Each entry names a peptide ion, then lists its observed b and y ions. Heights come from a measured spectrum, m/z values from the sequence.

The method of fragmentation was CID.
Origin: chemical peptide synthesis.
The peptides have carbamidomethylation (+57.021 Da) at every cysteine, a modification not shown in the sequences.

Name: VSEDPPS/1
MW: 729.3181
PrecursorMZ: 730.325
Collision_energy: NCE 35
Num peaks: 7
300.155 999 y(3)
415.182 120 y(4)
431.177 10 b(4)
528.230 220 b(5)
544.225 20 y(5)
625.283 40 b(6)
631.257 20 y(6)

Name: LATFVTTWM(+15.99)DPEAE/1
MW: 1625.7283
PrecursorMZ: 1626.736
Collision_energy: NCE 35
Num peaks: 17
532.313 40 b(5)
560.220 70 y(5)
633.361 30 b(6)
707.255 70 y(6)
734.408 50 b(7)
893.335 400 y(7)
920.488 190 b(8)
994.382 260 y(8)
1067.523 170 b(9)
1095.430 330 y(9)
1182.550 999 b(10)
1194.498 120 y(10)
1279.603 50 b(11)
1341.567 80 y(11)
1408.645 250 b(12)
1442.614 80 y(12)
1479.682 799 b(13)

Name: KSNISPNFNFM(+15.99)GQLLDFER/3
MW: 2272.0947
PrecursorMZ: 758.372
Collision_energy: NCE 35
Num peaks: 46
283.632 20 y(4)^2+
304.162 80 y(2)
314.177 30 b(6)^2+
330.177 50 b(3)
340.174 20 y(5)^2+
371.198 20 b(7)^2+
396.716 20 y(6)^2+
443.261 170 b(4)
444.732 70 b(8)^2+
451.230 310 y(3)
489.256 40 y(8)^2+
501.754 60 b(9)^2+
530.293 350 b(5)
562.774 130 y(9)^2+
566.257 859 y(4)
575.288 290 b(10)^2+
627.346 70 b(6)
636.308 509 y(10)^2+
648.806 190 b(11)^2+
677.316 150 b(12)^2+
679.341 889 y(5)
693.330 180 y(11)^2+
741.389 500 b(7)
766.864 60 y(12)^2+
792.425 539 y(6)
797.888 480 b(14)^2+
823.885 60 y(13)^2+
854.430 470 b(15)^2+
872.412 709 y(14)^2+
888.457 200 b(8)
911.943 310 b(16)^2+
915.928 400 y(15)^2+
920.484 110 y(7)
972.470 120 y(16)^2+
977.505 629 y(8)
985.477 170 b(17)^2+
1002.500 280 b(9)
1029.491 999 y(17)^2+
1049.999 150 b(18)^2+
1073.007 50 y(18)^2+
1124.541 250 y(9)
1149.569 80 b(10)
1271.609 110 y(10)
1296.604 40 b(11)
1353.626 20 b(12)
1385.652 20 y(11)

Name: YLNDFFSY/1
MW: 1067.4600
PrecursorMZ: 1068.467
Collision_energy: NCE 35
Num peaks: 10
391.198 50 b(3)
416.182 30 y(3)
506.225 230 b(4)
563.250 130 y(4)
653.293 440 b(5)
678.277 40 y(5)
792.320 90 y(6)
800.361 779 b(6)
887.393 999 b(7)
905.404 20 y(7)

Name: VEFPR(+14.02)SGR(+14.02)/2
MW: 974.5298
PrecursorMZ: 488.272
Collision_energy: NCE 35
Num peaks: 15
189.135 90 y(1)
229.118 90 b(2)
246.156 10 y(2)
300.682 70 y(5)^2+
333.188 40 y(3)
365.698 100 b(6)^2+
374.217 999 y(6)^2+
376.187 10 b(3)
438.738 30 y(7)^2+
473.239 50 b(4)
600.358 20 y(5)
643.356 20 b(5)
730.388 30 b(6)
747.426 20 y(6)
787.410 50 b(7)

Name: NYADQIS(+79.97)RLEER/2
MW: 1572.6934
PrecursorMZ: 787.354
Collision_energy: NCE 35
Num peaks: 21
278.114 20 b(2)
304.162 160 y(2)
349.151 20 b(3)
433.204 40 y(3)
464.178 10 b(4)
514.714 30 b(8)^2+
546.288 110 y(4)
555.769 40 y(8)^2+
592.236 20 b(5)
613.282 50 y(9)^2+
648.801 120 y(10)^2+
700.298 20 b(11)^2+
702.389 100 y(5)
705.320 20 b(6)
730.332 999 y(11)^2+
869.388 40 y(6)
1110.530 50 y(8)
1141.504 20 b(9)
1225.557 10 y(9)
1270.546 90 b(10)
1399.589 50 b(11)

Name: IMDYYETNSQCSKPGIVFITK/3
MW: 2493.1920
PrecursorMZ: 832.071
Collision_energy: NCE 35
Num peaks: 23
360.159 40 b(3)
437.773 10 y(8)^2+
501.821 10 y(9)^2+
523.222 20 b(4)
545.337 20 y(10)^2+
607.381 10 y(5)
625.352 40 y(11)^2+
686.285 40 b(5)
689.382 20 y(12)^2+
732.898 70 y(13)^2+
789.919 50 y(14)^2+
810.837 20 b(13)^2+
815.328 40 b(6)
840.443 150 y(15)^2+
874.540 100 y(8)
904.964 350 y(16)^2+
916.376 10 b(7)
986.496 450 y(17)^2+
1030.419 10 b(8)
1068.027 220 y(18)^2+
1117.451 70 b(9)
1125.541 999 y(19)^2+
1191.061 120 y(20)^2+

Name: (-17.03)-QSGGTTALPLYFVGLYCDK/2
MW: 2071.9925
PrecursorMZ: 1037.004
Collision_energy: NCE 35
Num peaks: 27
414.162 20 b(5)
422.170 40 y(3)
515.210 10 b(6)
585.234 120 y(4)
586.247 170 b(7)
698.318 50 y(5)
699.331 360 b(8)
744.384 10 y(12)^2+
755.339 240 y(6)
830.426 10 y(14)^2+
854.408 90 y(7)
880.950 10 y(15)^2+
909.468 60 b(10)
937.971 20 y(17)^2+
1001.476 200 y(8)
1072.531 90 b(11)
1164.539 90 y(9)
1219.599 60 b(12)
1318.668 120 b(13)
1374.676 999 y(11)
1375.689 579 b(14)
1487.760 240 y(12)
1488.773 260 b(15)
1558.797 30 y(13)
1651.837 40 b(16)
1659.845 10 y(14)
1926.894 50 b(18)

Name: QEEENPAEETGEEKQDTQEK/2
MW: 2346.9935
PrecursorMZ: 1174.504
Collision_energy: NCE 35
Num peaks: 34
505.262 683 y(4)
596.278 18 y(10)^2+
620.289 193 y(5)
630.237 53 b(5)
711.323 88 y(12)^2+
748.347 245 y(6)
775.844 53 y(13)^2+
798.326 35 b(7)
859.889 999 y(15)^2+
876.442 456 y(7)
916.911 736 y(16)^2+
922.377 18 b(16)^2+
927.369 123 b(8)
981.432 298 y(17)^2+
1005.485 579 y(8)
1036.930 70 b(18)^2+
1045.953 315 y(18)^2+
1056.412 123 b(9)
1101.451 333 b(19)^2+
1110.475 491 y(19)^2+
1134.527 123 y(9)
1157.459 981 b(10)
1191.549 386 y(10)
1214.481 70 b(11)
1292.596 701 y(11)
1343.523 35 b(12)
1421.639 614 y(12)
1472.566 35 b(13)
1550.682 280 y(13)
1621.719 18 y(14)
1718.771 298 y(15)
1832.814 70 y(16)
1843.746 88 b(16)
1944.794 18 b(17)